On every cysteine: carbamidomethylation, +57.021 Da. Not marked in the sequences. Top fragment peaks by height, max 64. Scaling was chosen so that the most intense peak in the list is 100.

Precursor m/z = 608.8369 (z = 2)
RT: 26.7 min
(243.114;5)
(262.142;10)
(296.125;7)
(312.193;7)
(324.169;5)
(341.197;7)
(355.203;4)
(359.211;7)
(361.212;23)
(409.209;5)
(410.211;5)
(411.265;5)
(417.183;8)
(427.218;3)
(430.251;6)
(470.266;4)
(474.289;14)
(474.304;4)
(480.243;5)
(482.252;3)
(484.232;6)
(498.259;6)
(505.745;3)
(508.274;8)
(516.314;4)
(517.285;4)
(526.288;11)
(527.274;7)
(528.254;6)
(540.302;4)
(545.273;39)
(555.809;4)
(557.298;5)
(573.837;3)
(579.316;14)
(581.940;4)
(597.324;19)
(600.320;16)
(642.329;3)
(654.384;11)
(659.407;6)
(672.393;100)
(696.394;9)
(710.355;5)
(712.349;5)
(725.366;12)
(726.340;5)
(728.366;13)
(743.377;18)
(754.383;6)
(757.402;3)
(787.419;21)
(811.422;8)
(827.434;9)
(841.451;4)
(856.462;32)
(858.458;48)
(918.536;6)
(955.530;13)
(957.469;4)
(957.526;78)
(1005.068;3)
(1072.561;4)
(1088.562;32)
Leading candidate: KMVADPTLVDK
Confidence: secure
PTMs: none
Mass error: +4.9 ppm
Cleavages seen: 9 of 10
Order not fixed by the main ion series: D10-K11
Assigned peaks: 243.114 (b2-NH3) | 262.142 (y2) | 312.193 (int(PTL)) | 341.197 (b3-H2O) | 359.211 (b3) | 361.212 (y3) | 417.183 (int(MVAD)) | 427.218 (int(DPTL)) | 430.251 (b4) | 470.266 (y9-H2O^2+) | 474.289 (y4) | 517.285 (a5) | 526.288 (int(PTLVD)) | 528.254 (b5-NH3) | 545.273 (b5) | 600.320 (precursor-NH3^2+) | 642.329 (b6) | 654.384 (y6-H2O) | 672.393 (y6) | 725.366 (b7-H2O) | 743.377 (b7) | 787.419 (y7) | 856.462 (b8) | 858.458 (y8) | 955.530 (b9) | 957.526 (y9) | 1088.562 (y10)

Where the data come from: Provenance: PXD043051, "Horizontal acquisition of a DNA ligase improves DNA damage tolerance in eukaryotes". Origin (species): Adineta vaga. Recorded for this sample: material: whole animal soluble protein extract. Digest: trypsin. Run on timsTOF Pro.